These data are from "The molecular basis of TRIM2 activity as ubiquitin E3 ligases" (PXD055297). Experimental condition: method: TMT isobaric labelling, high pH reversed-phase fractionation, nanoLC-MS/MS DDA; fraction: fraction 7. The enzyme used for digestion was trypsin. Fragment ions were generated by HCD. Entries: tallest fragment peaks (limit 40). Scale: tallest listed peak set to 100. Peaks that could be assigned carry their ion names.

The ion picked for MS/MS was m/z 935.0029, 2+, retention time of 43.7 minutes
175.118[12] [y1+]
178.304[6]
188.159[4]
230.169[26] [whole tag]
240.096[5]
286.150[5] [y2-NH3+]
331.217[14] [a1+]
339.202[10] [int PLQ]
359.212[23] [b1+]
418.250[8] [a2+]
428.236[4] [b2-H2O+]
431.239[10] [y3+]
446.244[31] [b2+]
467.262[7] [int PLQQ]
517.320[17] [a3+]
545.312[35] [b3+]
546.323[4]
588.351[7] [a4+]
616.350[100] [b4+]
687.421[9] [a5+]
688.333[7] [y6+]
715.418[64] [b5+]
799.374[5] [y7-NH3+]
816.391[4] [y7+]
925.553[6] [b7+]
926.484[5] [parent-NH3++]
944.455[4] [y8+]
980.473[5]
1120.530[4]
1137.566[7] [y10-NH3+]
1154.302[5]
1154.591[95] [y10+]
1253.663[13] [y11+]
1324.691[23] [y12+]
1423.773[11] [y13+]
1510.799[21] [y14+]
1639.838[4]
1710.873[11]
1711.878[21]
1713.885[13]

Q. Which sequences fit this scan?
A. [TMT6plex]-ESVAVPLQQGAEQQR - 0.99